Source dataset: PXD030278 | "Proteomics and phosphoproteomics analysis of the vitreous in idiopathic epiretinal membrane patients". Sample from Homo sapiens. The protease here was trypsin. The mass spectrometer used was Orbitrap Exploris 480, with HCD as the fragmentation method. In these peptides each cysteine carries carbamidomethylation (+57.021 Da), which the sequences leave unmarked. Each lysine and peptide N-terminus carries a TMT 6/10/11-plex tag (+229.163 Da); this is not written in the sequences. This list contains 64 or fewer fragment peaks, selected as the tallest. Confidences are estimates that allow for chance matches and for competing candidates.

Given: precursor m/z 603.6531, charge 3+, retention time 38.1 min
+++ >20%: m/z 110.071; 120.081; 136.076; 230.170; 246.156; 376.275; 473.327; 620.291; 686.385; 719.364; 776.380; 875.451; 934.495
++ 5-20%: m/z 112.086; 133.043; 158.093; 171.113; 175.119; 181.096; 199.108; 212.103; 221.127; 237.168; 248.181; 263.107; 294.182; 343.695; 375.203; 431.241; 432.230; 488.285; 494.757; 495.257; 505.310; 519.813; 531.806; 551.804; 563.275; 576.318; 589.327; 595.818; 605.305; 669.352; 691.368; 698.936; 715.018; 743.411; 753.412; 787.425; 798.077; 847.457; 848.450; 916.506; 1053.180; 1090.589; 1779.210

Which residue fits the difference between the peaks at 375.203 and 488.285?
The step is 113.082; leucine or isoleucine (L/I) has residue mass 113.084 and matches it.

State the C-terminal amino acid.
Arginine, i.e. R.

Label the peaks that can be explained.
| m/z | ion |
|---|---|
| 175.12 | y1 +R |
| 246.16 | y2 +A |
| 375.20 | y3 +E |
| 488.29 | y4 +I |
| 589.33 | y5 +T |
| 686.39 | y6 +P |
| 343.70 | y6 2+ |
| 787.43 | y7 +T |
| 934.50 | y8 +F |
| 1090.59 | y10 +GV |
| 432.23 | b2 +SD |
| 563.28 | b3 +M |
| 620.29 | b4 +G |
| 719.36 | b5 +V |
| 776.38 | b6 +G |
| 875.45 | b7 +V |
| 158.09 | y1-NH3 |
| 669.35 | y6-NH3 |
| 691.37 | a5 |
| 847.46 | a7 |
| 171.11 | internal TP-CO |
| 181.10 | internal TP-H2O |
| 199.11 | internal TP |
| 112.09 | Imm-R-NH3 |
| 120.08 | Imm-F |
| 230.17 | whole tag |

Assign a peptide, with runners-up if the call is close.
SDMGVGVFTPTIEAR
Probability correct: 99%
Other candidates: none

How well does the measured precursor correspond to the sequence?
A theoretical m/z of 603.6520 puts the error at +1.8 ppm.

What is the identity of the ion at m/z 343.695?
mz=343.695; ion=y6 2+; description=the last 6 residues (PTIEAR), charge 2+